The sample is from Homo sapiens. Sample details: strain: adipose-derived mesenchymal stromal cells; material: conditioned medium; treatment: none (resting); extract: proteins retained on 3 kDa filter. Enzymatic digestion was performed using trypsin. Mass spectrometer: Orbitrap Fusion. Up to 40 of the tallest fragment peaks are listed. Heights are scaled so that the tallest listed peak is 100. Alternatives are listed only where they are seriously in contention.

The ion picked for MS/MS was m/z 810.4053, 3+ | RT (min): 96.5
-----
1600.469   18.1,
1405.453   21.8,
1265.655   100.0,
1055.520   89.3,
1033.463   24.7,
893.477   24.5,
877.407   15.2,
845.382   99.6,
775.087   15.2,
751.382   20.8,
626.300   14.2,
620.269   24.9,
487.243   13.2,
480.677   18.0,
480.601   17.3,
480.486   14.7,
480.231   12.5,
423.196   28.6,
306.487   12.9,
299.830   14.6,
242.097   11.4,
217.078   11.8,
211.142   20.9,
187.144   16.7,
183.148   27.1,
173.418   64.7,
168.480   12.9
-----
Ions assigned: y5 (620.269), y7 +PQ (845.382), y7(2+) (423.196), y9 +PL (1055.520), y11 +PL (1265.655), b10-H2O (1033.463)
Rank 1: SEFSQVASNTIPLPLPQPNTC(cm)K
Estimated probability: 60%
Other candidates: none close